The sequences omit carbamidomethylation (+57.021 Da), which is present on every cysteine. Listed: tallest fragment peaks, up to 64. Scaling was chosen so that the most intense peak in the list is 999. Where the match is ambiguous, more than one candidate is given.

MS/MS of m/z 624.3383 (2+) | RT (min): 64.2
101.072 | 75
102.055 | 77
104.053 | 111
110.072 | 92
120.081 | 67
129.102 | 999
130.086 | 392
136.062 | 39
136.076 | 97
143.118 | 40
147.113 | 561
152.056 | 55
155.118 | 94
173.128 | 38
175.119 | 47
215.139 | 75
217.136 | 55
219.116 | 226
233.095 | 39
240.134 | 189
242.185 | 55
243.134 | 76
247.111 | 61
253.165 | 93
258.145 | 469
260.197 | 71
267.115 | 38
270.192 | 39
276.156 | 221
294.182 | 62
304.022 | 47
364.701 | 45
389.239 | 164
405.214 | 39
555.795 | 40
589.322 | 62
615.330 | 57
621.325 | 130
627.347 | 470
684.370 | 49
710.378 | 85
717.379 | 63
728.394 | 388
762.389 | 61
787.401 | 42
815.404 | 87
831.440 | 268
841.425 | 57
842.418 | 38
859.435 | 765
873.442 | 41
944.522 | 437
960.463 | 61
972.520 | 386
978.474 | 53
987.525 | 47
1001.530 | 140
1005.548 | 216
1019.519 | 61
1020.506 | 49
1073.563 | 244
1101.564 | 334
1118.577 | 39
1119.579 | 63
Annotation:
147.113,y1 +K
276.156,y2 +E
389.239,y3 +L
621.325,y5 +TM
978.474,y8 +ELD
270.192,b2 +LR
627.347,b5 +ELD
728.394,b6 +T
364.701,b6(2+)
859.435,b7 +M
972.520,b8 +L
1101.564,b9 +E
129.102,y1-H2O
130.086,y1-NH3
258.145,y2-H2O
960.463,y8-H2O
253.165,b2-NH3
710.378,b6-H2O
841.425,b7-H2O
831.440,a7
944.522,a8
1073.563,a9
615.330,precursor-H2O(2+)
215.139,internal-EL-CO
233.095,internal-TM
243.134,internal-EL
102.055,imm(E)
104.053,imm(M)
Candidate: LRELDTMLEK
Estimated probability: 99%
Competing matches: none
PTMs: none; Error: +2.3 ppm; Bond coverage: 6 of 9; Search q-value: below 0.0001

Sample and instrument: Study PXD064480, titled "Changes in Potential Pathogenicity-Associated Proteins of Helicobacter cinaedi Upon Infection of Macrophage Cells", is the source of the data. Sample source (organism): Helicobacter cinaedi CCUG 18818 = ATCC BAA-847. Recorded for this sample: strain: ATCC BAA-847. Cleaved with trypsin. Tandem mass spectra were obtained on Q Exactive HF.